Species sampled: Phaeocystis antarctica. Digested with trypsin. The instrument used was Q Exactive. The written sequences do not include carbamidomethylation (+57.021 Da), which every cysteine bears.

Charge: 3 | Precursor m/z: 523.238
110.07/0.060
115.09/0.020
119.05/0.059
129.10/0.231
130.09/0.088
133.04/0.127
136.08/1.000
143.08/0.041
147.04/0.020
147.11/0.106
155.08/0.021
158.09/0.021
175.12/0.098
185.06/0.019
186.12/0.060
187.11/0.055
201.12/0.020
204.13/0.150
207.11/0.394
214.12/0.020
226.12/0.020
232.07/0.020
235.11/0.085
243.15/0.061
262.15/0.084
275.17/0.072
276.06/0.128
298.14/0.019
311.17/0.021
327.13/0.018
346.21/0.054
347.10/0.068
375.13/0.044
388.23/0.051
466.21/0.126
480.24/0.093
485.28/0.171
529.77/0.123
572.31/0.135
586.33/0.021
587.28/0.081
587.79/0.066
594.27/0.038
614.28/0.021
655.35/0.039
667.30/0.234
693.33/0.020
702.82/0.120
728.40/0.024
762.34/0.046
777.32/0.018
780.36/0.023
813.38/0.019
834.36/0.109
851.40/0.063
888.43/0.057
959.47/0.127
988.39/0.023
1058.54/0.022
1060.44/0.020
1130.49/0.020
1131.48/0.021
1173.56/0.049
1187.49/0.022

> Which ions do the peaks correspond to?
ion	m/z
Imm-Y	136.08
a2+	207.11
y12++	667.30
y1-H2O+	129.10
y2+	204.13
int. CD	276.06
Imm-C(cam)	133.04
y9+	959.47
y10++	529.77
y13++	702.82
y1+	147.11
y9++	480.24
y1-NH3+	130.09
b2+	235.11
y3+	275.17
int. ACD	347.10
y2-H2O+	186.12
y8+	888.43
y2-NH3+	187.11
y4+	346.21
y11+	1173.56
int. CDV	375.13
int. AA	143.08
y7+	728.40
y10+	1058.54
int. AC	232.07
int. AA-CO	115.09
int. PEA	298.14

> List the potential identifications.
YACDVACRPEAAGK [99%]

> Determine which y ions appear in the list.
y1, y2, y3, y4, y7, y8, y9, y10, y11, y12 and y13.

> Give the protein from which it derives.
Tryptophan synthase beta chain-like PALP domain-containing protein (PANT1444_LOCUS11588, A0A7S0EPT2), residues 342 to 355.

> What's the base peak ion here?
That peak, m/z 136.08, is Imm-Y: the immonium ion of tyrosine.

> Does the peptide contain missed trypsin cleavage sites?
No, none.